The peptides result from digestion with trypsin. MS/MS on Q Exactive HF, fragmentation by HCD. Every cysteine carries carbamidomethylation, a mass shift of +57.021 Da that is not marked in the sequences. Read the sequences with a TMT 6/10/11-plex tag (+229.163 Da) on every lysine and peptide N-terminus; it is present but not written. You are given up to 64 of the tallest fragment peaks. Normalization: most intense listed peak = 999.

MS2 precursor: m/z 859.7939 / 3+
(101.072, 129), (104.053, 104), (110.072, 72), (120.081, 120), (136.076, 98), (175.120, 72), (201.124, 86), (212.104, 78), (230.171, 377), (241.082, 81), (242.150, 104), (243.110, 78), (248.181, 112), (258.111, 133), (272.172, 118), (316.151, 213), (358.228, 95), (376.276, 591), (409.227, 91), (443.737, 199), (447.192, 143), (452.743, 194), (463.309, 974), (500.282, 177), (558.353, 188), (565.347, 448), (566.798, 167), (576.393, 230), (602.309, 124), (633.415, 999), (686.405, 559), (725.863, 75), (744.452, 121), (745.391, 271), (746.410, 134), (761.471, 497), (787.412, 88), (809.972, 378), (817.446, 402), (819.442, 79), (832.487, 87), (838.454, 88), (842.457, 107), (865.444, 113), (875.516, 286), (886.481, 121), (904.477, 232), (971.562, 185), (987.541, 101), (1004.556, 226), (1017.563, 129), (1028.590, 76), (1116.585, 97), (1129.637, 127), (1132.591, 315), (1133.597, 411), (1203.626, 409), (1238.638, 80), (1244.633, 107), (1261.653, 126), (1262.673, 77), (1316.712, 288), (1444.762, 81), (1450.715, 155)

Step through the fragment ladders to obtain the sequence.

The precursor ion (m/z 859.7939, charge 3+) has a neutral mass of 2576.360 Da.

The y ions, taken from the C-terminus, build up from water plus a proton (19.018):
y1 376.276: +357.258 = K(+229.16)
y2 463.309: +87.033 = S
y3 576.393: +113.084 = L/I
y4 633.415: +57.022 = G
y5 761.471: +128.056 = Q
y6 875.516: +114.045 = N
y7 1004.556: +129.040 = E
y8 1133.597: +129.041 = E
y9 1261.653: +128.056 = Q
MH+ exceeds the last y ion by 1315.71, corresponding to unidentified residues

b ions: N-terminus first, starting mass one proton (1.007):
b1 358.228: +357.221 = Q with the terminal +229.16
b? 686.405: +328.177 = unidentified residues
b? 817.446: +131.041 = M
b? 904.477: +87.031 = S
b? 1017.563: +113.086 = L/I
b? 1132.591: +115.028 = D
b? 1203.626: +71.035 = A
b? 1316.712: +113.086 = L/I
b? 1444.762: +128.050 = Q

The steps fix Q[328.177]MSLDALQEENQGLSK, where a mass stands for residues that they leave open. L is written for L/I.

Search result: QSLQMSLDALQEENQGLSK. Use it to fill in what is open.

SLQ accounts for the 328.177 gap (calc. 328.175).
Total: 2576.352 Da calculated, 2576.360 Da from the precursor.

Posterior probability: 99%
Assigned peaks: 101.072 = Imm-Q, 104.053 = Imm-M, 201.124 = SL internal, 230.171 = tag ion, 242.150 = LQ internal, 243.110 = NQ internal, 258.111 = QE internal, 316.151 = SLD internal, 358.228 = b1, 376.276 = y1, 447.192 = MSLD internal, 463.309 = y2, 576.393 = y3, 633.415 = y4, 686.405 = b4, 744.452 = y5-17, 761.471 = y5, 817.446 = b5, 875.516 = y6, 904.477 = b6, 987.541 = y7-17, 1004.556 = y7, 1017.563 = b7, 1116.585 = y8-17, 1132.591 = b8, 1133.597 = y8, 1203.626 = b9, 1244.633 = y9-17, 1261.653 = y9, 1316.712 = b10, 1444.762 = b11